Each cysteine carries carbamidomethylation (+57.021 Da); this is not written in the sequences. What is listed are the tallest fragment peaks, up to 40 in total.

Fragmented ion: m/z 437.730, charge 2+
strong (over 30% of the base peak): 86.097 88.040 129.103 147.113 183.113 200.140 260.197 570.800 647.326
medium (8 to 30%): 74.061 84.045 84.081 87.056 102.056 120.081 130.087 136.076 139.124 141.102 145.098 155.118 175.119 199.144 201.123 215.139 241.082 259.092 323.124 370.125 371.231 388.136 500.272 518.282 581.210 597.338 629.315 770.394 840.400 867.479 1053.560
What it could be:
1) NLEEEIK	99%
Elemental formula: C37H63N9O15
Theoretical neutral mass: 873.4444 Da
Cleavages seen: 4 of 6
Matched peaks:
147.113 → y1
260.197 → y2
518.282 → y4
647.326 → y5
129.103 → y1-H2O
130.087 → y1-NH3
371.231 → y3-H2O
500.272 → y4-H2O
629.315 → y5-H2O
87.056 → a1
200.140 → a2
241.082 → int EE-H2O
259.092 → int EE
370.125 → int EEE-H2O
388.136 → int EEE
84.045 → imm E-H2O
84.081 → imm K-NH3
86.097 → imm L/I
102.056 → imm E

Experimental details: Proteolysis: trypsin. Source instrument: Q Exactive.